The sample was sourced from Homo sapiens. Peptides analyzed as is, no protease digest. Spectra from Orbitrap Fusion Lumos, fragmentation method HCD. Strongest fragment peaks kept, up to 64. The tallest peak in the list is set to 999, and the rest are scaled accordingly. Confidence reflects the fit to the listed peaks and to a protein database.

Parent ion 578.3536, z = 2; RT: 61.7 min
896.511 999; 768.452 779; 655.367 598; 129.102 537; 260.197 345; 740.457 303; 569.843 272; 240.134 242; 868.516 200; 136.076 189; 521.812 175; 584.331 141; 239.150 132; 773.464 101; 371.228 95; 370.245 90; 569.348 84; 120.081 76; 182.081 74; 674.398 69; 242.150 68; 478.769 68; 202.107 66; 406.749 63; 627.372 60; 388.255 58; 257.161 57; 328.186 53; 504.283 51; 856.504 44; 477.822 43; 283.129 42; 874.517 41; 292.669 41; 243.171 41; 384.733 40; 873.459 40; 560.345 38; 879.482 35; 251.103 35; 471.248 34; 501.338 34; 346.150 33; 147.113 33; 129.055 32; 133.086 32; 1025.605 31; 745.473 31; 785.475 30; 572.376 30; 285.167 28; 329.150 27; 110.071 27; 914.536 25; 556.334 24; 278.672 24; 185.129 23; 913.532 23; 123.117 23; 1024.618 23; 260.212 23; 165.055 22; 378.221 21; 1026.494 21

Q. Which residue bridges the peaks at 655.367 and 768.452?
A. Here the gap is 113.085, a match for leucine or isoleucine (L/I) with its residue mass of 113.084.

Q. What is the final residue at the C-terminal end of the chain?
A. The residue is leucine or isoleucine (L/I).

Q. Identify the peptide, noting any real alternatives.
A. {"RQWLAIQKL": 0.99}

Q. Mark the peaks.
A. 185.129 is internal-LA; 242.150 is internal-IQ; 243.171 is y2-NH3; 257.161 is internal-QK; 260.197 is y2; 285.167 is b2; 292.669 is b4++; 328.186 is b5++; 370.245 is y3-H2O; 371.228 is y3-NH3; 384.733 is b6++; 388.255 is y3; 471.248 is b3; 501.338 is y4; 556.334 is a4; 569.348 is prec-H2O++; 569.843 is prec-NH3++; 572.376 is y5; 584.331 is b4; 627.372 is a5; 655.367 is b5; 740.457 is a6; 768.452 is b6; 868.516 is a7; 879.482 is b7-NH3; 896.511 is b7

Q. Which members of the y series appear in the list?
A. y2, y3, y4 and y5.

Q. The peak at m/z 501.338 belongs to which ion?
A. m/z: 501.338 | Ion: y4 | Description: the last 4 residues (IQKL), charge 1+